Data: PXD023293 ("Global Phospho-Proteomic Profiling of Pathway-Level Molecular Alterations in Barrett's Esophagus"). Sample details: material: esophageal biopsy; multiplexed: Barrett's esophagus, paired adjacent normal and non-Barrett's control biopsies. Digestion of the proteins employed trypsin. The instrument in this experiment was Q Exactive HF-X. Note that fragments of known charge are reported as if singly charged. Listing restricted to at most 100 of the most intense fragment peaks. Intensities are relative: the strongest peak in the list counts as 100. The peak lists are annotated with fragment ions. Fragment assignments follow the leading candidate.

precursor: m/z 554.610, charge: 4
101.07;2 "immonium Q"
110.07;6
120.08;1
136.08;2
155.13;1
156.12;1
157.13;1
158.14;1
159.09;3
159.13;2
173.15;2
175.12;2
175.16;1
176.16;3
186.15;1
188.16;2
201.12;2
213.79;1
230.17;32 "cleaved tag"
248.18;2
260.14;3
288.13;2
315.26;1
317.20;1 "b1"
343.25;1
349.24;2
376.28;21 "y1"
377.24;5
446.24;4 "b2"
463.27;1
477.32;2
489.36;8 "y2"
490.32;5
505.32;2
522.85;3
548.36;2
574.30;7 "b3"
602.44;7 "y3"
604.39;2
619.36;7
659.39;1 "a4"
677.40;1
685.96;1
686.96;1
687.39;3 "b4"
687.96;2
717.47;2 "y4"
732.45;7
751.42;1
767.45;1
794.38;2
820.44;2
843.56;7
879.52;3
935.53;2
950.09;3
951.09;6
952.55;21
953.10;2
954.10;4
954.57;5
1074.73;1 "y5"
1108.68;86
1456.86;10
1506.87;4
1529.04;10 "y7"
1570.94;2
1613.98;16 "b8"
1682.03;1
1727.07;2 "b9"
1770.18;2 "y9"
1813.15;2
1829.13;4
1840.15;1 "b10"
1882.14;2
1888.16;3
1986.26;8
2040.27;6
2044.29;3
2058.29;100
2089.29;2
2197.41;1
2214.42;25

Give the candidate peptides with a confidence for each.
(+229.16)-SEQLPK(+229.16)K(+229.16)DIIK(+229.16), 99%

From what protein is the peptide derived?
Peptidyl-prolyl cis-trans isomerase FKBP3 (FKBP3, Q00688), residues 17 to 27.

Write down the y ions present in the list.
y1, y2, y3, y4, y5, y7 and y9.

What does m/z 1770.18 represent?
It is y9 at m/z 1770.18: the last 9 residues (QLPKKDIIK), charge 1+.